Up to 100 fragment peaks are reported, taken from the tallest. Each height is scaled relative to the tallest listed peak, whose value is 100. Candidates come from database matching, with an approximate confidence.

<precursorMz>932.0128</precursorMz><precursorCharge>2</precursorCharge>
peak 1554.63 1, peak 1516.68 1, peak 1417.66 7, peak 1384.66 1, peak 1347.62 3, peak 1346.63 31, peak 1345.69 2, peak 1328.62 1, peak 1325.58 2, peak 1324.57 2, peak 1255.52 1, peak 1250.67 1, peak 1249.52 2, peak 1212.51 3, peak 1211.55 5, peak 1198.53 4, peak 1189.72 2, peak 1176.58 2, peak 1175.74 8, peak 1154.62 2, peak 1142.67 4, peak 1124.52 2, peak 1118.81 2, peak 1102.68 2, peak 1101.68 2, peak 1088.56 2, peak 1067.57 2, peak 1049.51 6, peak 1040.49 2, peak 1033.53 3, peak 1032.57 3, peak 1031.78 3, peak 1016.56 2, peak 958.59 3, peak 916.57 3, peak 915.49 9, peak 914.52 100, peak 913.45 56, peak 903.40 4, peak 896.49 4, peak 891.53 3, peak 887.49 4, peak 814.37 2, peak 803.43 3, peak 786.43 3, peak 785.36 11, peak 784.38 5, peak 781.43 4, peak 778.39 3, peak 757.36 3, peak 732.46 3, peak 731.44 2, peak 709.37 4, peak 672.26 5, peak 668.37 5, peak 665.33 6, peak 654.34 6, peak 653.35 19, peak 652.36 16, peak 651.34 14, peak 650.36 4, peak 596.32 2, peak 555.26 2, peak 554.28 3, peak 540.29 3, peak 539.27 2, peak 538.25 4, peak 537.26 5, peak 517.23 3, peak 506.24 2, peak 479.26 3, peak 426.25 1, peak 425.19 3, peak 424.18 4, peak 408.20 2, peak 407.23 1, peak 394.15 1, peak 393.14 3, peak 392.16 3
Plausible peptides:
  MSQVAPSLSALIGEAVGAR[+6.0201] - probable
Chemical formula: C73[13C]6H137N23O26S; Calculated mass: 1862.0027 Da; Precursor mass error: +4.5 ppm; Explained intensity: 18%; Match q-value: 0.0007; Taxon: Homo sapiens
Peaks accounted for: 408.20 (y4); 479.26 (y5); 517.23 (b5); 665.33 (y7); 709.37 (y15++); 778.39 (y8); 814.37 (b8); 891.53 (y9); 1032.57 (y11-NH3); 1049.51 (y11); 1067.57 (b11-H2O); 1198.53 (b12); 1255.52 (b13); 1328.62 (y14-H2O); 1346.63 (y14); 1347.62 (y14 iso1); 1384.66 (b14); 1417.66 (y15)

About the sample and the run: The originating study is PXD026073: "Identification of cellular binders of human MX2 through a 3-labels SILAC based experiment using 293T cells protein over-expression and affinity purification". Species sampled: Homo sapiens. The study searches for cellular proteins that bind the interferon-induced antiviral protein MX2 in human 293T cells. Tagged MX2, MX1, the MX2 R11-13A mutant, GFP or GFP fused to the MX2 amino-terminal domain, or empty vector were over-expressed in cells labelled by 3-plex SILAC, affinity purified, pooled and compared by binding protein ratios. SILAC-labelled 293T cells transfected with tagged constructs; streptavidin affinity purification; pooled samples on SDS-PAGE, in-gel trypsin digestion; nanoLC C18 reversed phase, Orbitrap Velos Pro, data-dependent Top20 CID. Digestion was done with trypsin. Instrument: LTQ Orbitrap Velos. Fragments were measured at unit resolution, so match them within 0.5 m/z.